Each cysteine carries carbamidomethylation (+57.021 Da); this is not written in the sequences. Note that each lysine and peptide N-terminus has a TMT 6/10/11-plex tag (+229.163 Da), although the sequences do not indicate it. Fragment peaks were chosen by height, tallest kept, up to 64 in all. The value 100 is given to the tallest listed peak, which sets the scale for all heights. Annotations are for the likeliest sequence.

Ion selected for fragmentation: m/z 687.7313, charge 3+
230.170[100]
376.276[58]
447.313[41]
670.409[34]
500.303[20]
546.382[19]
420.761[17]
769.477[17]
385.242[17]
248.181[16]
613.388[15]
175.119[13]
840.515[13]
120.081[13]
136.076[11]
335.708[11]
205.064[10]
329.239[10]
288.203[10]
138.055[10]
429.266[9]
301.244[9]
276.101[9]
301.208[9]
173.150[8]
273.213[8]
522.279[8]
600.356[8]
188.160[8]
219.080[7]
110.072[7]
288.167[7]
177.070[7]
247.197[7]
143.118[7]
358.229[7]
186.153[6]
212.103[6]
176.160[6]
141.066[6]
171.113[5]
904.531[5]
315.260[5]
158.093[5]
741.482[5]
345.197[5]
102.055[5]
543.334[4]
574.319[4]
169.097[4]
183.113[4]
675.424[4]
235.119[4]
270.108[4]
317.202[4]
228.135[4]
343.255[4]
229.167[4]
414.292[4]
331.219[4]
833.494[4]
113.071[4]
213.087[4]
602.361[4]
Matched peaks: 102.055 (Imm-E), 228.135 (int GVA), 230.170 (whole tag), 276.101 (int AM(ox)G), 358.229 (b1), 376.276 (y1), 429.266 (b2), 447.313 (y2), 500.303 (b3), 546.382 (y3), 613.388 (b4), 670.409 (b5), 675.424 (y4), 741.482 (a6), 769.477 (b6), 833.494 (y6), 840.515 (b7), 904.531 (y7)
Interpretation: QAAIGVAM(ox)GIAGTEVAK
Confidence: 0.99
PTMs: oxidation on M8; Molecular formula: C84[13C]8H159N21[15N]2O27S; Calculated mass: 2060.1706 Da; Error: +0.7 ppm; Intensity explained: 52%; Observed mass: 2060.172 Da

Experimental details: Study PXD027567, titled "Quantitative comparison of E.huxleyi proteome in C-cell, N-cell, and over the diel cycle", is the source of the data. Organism of origin: Emiliania huxleyi. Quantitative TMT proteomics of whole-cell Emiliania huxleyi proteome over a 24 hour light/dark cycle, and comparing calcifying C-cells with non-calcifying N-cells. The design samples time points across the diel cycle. The sample was digested using trypsin. Which instrument and fragmentation? Q Exactive HF and HCD.